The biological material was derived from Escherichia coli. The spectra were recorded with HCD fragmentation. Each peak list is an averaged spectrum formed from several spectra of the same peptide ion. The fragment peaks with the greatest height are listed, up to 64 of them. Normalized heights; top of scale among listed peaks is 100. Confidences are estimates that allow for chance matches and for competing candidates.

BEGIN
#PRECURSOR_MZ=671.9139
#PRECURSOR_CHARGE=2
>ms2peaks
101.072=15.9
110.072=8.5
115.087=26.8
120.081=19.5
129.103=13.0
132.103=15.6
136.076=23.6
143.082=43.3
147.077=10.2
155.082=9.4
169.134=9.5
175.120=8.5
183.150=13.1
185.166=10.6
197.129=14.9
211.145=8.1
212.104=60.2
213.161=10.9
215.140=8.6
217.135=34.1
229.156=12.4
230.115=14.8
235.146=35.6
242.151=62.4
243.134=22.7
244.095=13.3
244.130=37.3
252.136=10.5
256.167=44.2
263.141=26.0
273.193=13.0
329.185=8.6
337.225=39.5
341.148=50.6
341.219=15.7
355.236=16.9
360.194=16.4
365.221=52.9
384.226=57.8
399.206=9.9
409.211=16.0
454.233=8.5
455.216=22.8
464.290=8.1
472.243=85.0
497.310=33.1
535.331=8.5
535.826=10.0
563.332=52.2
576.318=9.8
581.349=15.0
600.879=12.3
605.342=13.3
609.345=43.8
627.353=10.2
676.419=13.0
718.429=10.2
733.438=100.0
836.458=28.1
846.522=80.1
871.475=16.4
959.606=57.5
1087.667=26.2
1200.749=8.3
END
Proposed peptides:
#1 [+43.0058]-VLQLLGLPYRK	0.99
Modified residues: carbamylation on the N-terminus
Chemical formula: C63H107N17O15
Calculated monoisotopic mass: 1341.8133 Da
Source protein: Serine--tRNA ligase (serS, P0A8L1)
Organism: Escherichia coli
Labelled peaks: 101.072: Imm-Q, 115.087: a1, 129.103: y1-H2O, 136.076: Imm-Y, 143.082: b1, 256.167: b2, 355.236: LQL internal, 384.226: b3, 497.310: b4, 535.826: y9-NH3^2, 563.332: y4, 600.879: y10^2, 676.419: y5, 733.438: y6, 846.522: y7, 959.606: y8, 1087.667: y9, 1200.749: y10